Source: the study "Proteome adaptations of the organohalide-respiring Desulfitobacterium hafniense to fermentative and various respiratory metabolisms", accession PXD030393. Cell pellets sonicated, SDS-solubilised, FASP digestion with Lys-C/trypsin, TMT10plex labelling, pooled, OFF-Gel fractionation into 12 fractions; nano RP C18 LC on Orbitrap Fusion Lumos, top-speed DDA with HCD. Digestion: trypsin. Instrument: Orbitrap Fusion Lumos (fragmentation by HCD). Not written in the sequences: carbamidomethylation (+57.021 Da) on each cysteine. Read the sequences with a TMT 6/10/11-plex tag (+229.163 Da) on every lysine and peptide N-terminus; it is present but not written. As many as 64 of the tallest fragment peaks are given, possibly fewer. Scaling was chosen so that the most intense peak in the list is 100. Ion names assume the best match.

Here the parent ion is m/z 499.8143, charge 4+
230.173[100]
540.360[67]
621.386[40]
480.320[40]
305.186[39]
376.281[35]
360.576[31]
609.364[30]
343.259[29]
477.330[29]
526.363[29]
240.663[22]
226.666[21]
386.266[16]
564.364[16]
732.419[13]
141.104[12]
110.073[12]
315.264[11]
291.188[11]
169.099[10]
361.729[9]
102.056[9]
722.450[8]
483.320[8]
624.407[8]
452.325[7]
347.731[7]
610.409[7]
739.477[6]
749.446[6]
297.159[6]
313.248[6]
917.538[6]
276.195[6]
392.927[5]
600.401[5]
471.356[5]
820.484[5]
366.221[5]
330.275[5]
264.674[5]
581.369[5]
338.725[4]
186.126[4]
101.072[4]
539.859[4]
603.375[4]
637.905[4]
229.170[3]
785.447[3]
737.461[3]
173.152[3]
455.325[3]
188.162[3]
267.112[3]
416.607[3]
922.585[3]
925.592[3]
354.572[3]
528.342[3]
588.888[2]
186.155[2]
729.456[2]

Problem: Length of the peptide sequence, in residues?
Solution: Peptide length = 12 residues.

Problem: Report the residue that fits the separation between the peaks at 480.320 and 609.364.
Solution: It works out to 129.044, which fits glutamate (E) (residue mass 129.043).

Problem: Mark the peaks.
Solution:
376.281	y1 +K
477.330	y2 +T
564.364	y3 +S
621.386	y4 +G
749.446	y5 +Q
820.484	y6 +A
917.538	y7 +P
637.905	y8 2+ +K
343.259	b1 +L
480.320	b2 +H
240.663	b2 2+
609.364	b3 +E
305.186	b3 2+
722.450	b4 +L
361.729	b4 2+
540.360	b5 2+ +K
360.576	b5 3+
588.888	b6 2+ +P
392.927	b6 3+
624.407	b7 2+ +A
416.607	b7 3+
603.375	y4-H2O
732.419	y5-NH3
366.221	y5-H2O 2+
315.264	a1
452.325	a2
581.369	a3
141.104	int. PA-CO
169.099	int. PA
267.112	int. HE
297.159	int. PAQ
455.325	int. KP
471.356	int. LK
526.363	int. KPA
600.401	int. ELK
737.461	int. HELK
101.072	immonium Q
102.056	immonium E
110.073	immonium H
230.173	whole tag

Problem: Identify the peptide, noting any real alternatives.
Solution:
* LHELKPAQGSTK - secure, 99%

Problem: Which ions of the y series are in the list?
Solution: y1, y2, y3, y4, y5, y6, y7 and y8.

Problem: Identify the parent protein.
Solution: Large ribosomal subunit protein uL15 (rplO, B8G1Y5), residues 3 to 14.

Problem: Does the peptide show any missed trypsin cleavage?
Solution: It has none.